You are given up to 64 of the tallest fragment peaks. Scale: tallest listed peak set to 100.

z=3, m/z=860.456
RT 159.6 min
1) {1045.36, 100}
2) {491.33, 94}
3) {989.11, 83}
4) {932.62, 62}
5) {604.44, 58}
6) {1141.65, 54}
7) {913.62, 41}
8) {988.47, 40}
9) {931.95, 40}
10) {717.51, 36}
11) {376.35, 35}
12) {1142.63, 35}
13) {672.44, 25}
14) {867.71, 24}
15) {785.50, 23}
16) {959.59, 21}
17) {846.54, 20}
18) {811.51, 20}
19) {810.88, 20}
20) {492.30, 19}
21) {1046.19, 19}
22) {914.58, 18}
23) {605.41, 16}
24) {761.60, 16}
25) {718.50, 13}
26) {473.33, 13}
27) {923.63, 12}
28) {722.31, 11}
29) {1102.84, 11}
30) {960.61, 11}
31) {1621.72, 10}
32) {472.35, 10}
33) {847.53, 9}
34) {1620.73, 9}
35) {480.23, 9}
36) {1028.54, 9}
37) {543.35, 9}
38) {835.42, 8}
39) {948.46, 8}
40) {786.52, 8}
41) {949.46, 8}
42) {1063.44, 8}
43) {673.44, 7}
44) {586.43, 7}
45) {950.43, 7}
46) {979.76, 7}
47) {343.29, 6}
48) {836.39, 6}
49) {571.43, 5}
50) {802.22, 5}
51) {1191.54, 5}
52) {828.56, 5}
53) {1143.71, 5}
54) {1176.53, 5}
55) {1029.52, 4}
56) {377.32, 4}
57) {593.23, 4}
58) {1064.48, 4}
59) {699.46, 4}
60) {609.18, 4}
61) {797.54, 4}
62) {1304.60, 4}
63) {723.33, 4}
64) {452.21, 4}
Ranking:
1. [TMT6plex]-IEAELQDIC[Trioxidation]NDVLELLDK[TMT6plex], good, 85%
Modified residues: a TMT 6/10/11-plex tag on the N-terminus, trioxidation on C9 and a TMT 6/10/11-plex tag on K18
Molecular formula: C105[13C]8H189N23[15N]2O40S
Calculated monoisotopic mass: 2578.3453 Da
Share of listed intensity explained: 74%
Backbone bonds with an ion: 15 of 17
Source protein: 14-3-3 protein beta/alpha (YWHAB, P31946)
Species: Homo sapiens
Neutral mass: 2578.346 Da
Order not shown by the fragments: C9-D11
Assignments: 343.29 = b1, 376.35 = y1, 377.32 = y1 isotope, 472.35 = b2, 473.33 = y2-H2O, 491.33 = y2, 492.30 = y2 isotope, 543.35 = b3, 571.43 = b8 2+, 586.43 = y3-H2O, 604.44 = y3, 605.41 = y3 isotope, 672.44 = b4, 673.44 = b4 isotope, 699.46 = y4-H2O, 717.51 = y4, 718.50 = y4 isotope, 761.60 = b11 2+, 785.50 = b5, 786.52 = b5 isotope, 810.88 = b12 2+, 828.56 = y5-H2O, 846.54 = y5, 847.53 = y5 isotope, 867.71 = b13 2+, 913.62 = b6, 914.58 = b6 isotope, 931.95 = b14 2+, 959.59 = y6, 960.61 = y6 isotope, 979.76 = b15-H2O 2+, 988.47 = b15 2+, 1028.54 = b7, 1029.52 = b7 isotope, 1045.36 = b16 2+, 1102.84 = b17 2+, 1141.65 = b8, 1142.63 = b8 isotope, 1620.73 = b12, 1621.72 = b12 isotope

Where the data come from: Taxon: Homo sapiens. Experimental condition: fraction: 18. Protein cleavage by trypsin. Precursors were fragmented using CID; instrument: Orbitrap Fusion Lumos. Low-resolution MS/MS; allow 0.5 m/z on fragment masses.